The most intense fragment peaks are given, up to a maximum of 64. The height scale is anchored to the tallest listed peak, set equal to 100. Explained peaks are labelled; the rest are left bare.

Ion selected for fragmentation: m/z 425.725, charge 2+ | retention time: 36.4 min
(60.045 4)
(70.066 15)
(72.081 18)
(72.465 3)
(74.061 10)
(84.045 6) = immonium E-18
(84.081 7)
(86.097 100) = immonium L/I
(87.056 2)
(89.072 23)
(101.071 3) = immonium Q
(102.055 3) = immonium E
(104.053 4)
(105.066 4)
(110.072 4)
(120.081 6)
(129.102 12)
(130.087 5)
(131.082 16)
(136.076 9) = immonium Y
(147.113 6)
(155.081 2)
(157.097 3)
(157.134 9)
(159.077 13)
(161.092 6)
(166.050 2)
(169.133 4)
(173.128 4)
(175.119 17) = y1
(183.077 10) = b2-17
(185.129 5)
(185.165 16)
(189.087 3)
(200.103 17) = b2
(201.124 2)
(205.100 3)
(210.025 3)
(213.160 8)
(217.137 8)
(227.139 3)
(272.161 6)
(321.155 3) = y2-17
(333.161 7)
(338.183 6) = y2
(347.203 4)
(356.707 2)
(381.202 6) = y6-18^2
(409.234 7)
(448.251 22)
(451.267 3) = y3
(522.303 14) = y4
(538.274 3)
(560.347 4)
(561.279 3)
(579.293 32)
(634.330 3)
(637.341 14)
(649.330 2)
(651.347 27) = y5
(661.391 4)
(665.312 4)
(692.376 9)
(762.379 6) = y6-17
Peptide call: AQEAIYR
Confidence in the match: 0.90
Modifications: none; Theoretical neutral mass: 849.4345 Da; Neutral mass: 849.435 Da; Order taken from the database: A1-Q2
Apparently also in the isolation window: SAIMTTAR (2+, m/z 425.73): b2 159.08, b3 272.16, y3 347.20, y4 448.25, y5 579.29, y6 692.38

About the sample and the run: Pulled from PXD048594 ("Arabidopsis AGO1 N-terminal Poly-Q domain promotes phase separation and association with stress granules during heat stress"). The sample was taken from Arabidopsis thaliana. Recorded for this sample: material: seedlings, GFP immunoprecipitate. Proteins were cut into peptides with trypsin. Instrument = Q Exactive Plus.